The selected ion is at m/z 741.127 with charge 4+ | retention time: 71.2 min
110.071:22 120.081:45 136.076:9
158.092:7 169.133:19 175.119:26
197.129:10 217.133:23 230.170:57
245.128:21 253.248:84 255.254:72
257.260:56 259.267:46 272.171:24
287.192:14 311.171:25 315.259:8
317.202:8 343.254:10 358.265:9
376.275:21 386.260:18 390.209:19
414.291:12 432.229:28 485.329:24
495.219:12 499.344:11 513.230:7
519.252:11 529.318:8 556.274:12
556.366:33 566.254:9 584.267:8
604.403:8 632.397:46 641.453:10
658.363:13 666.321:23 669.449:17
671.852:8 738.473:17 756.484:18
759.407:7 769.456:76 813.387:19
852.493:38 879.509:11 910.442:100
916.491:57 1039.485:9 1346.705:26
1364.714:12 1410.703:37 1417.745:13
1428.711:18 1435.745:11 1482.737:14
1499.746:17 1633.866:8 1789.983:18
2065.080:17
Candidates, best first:
1. (+229.16)-IAAFHM(+15.99)PPSSGSAPVNLEPFFESAGR, probability 98%
Modifications: a TMT 6/10/11-plex tag on the N-terminus and oxidation on M6 | Chemical formula: C131[13C]4H202N33[15N]O39S | Share of listed intensity explained: 50% | Protein match: p54 protein (p54, O49927) | Organism: Pisum sativum | Observed mass: 2960.479 Da
Matched peaks:
910.442,y(8)
769.456,b(5)
230.170,intact tag
916.491,b(6)
632.397,b(4)
120.081,imm F
852.493,b(6)-CH4SO
1410.703,b(12)-H2O
175.119,y(1)
311.171,internal PVN
485.329,b(3)
666.321,y(6)
110.071,imm H
390.209,y(4)
813.387,y(7)
1428.711,b(12)
1499.746,b(13)
414.291,b(2)
1364.714,b(12)-CH4SO
1435.745,b(13)-CH4SO
519.252,y(5)
343.254,b(1)
1039.485,y(9)
315.259,a(1)
604.403,a(4)
158.092,y(1)-NH3
513.230,internal PPSSGS

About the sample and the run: organism=Lathyrus oleraceus subsp. oleraceus. The digestion used trypsin. What were the spectra measured on? Q Exactive.